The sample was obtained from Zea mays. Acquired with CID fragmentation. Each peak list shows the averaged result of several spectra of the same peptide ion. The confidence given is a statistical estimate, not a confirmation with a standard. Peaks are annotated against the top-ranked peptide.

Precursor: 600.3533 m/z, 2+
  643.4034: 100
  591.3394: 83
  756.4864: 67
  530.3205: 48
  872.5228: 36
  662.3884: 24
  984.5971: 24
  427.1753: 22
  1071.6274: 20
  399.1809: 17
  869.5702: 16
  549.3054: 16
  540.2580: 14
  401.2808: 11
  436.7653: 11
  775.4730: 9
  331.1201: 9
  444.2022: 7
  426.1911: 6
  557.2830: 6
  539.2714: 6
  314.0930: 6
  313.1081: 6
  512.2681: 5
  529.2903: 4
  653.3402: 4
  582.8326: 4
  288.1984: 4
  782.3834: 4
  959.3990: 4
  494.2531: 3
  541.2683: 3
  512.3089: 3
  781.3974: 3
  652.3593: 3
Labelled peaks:
643.4034: y5
591.3394: precursor-H2O++
756.4864: y6
530.3205: y4
984.5971: y8
427.1753: b4-NH3
1071.6274: y9
869.5702: y7
540.2580: b5-NH3
401.2808: y3
331.1201: b3
444.2022: b4
426.1911: b4-H2O
557.2830: b5
539.2714: b5-H2O
314.0930: b3-NH3
313.1081: b3-H2O
529.2903: a5
653.3402: b6-NH3
288.1984: y2
782.3834: b7-NH3
541.2683: b5-NH3 13C
512.3089: y4-H2O
781.3974: b7-H2O
652.3593: b6-H2O
Interpretation: QSDLLIELIR - high
Modifications: none
Calculated monoisotopic mass: 1198.6921 Da
Matched intensity: 79%
Backbone bonds with an ion: 8 of 9
From protein: Methionine S-methyltransferase (MMT1, Q8W519)
Species: Zea mays